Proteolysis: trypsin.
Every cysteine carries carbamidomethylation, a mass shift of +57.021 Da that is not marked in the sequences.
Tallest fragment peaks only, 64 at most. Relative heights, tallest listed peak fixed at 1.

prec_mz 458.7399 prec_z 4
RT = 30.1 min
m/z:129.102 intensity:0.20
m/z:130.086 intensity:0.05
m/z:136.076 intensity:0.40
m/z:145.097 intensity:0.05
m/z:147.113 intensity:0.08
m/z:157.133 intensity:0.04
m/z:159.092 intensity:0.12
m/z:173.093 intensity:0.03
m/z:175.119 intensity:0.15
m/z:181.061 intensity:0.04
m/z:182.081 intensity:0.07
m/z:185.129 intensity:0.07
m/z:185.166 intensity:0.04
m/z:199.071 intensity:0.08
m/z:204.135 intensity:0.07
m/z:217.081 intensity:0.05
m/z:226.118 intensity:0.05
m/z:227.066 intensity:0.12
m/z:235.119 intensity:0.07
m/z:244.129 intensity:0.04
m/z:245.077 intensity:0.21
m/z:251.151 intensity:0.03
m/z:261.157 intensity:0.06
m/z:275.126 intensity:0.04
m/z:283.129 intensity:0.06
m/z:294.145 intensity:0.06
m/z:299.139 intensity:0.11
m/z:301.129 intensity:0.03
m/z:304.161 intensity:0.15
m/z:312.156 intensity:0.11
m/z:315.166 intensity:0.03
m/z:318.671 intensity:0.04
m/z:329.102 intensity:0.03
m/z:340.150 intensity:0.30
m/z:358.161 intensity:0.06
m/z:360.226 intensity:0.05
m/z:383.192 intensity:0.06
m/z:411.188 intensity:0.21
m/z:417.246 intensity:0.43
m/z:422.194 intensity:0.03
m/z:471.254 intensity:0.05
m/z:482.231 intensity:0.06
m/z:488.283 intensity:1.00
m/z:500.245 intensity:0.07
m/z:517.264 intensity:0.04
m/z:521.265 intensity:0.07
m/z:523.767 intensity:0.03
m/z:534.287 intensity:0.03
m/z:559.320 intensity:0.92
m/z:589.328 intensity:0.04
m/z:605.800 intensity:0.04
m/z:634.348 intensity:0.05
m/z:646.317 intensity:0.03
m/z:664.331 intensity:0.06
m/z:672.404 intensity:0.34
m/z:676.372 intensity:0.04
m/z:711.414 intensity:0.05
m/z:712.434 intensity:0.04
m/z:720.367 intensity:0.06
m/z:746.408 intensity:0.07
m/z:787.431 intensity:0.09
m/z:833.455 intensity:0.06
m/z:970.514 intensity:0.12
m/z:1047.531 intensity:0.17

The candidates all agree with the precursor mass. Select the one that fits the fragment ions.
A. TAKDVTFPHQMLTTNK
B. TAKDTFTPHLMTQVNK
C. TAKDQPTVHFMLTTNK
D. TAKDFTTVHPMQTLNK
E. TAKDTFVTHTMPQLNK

B, TAKDTFTPHLMTQVNK. The b and y ions that match come to 3 for A, 14 for B, 3 for C, 6 for D and 5 for E.

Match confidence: 99%
Explained peaks: y1-H2O (129.102); y1-NH3 (130.086); a2 (145.097); y1 (147.113); b2 (173.093); y2-NH3 (244.129); y2 (261.157); internal-AKD (315.166); y3 (360.226); b7 2+ (383.192); y4-NH3 (471.254); y4 (488.283); b9 2+ (500.245); b5 (517.264); y9 2+ (534.287); y5 (589.328); b6-H2O (646.317); b6 (664.331); y6 (720.367); y7 (833.455); y8 (970.514)